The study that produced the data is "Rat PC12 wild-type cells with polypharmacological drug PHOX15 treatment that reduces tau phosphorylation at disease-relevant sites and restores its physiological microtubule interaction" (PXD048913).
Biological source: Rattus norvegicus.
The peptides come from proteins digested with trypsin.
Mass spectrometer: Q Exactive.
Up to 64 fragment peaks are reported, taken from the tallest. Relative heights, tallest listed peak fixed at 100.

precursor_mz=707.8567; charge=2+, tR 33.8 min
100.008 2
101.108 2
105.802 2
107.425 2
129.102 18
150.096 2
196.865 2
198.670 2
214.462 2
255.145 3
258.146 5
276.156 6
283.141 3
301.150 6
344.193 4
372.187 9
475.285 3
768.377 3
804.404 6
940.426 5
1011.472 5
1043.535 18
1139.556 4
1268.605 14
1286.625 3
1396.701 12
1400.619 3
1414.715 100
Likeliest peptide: KGDAPAAEAEAKEK [90%]
Chemical formula: C59H99N17O23; Calculated monoisotopic mass: 1413.7100 Da; Error: -7.9 ppm; Explained intensity: 85%; Cleavages seen: 8 of 13; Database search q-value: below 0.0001
Peaks accounted for: 101.108 a1, 129.102 y1-H2O, 258.146 y2-H2O, 276.156 y2, 283.141 b3-H2O, 301.150 b3, 344.193 a4, 372.187 b4, 475.285 y4, 804.404 y7, 940.426 b10, 1011.472 b11, 1043.535 y10, 1139.556 b12, 1268.605 b13, 1286.625 y13, 1414.715 prec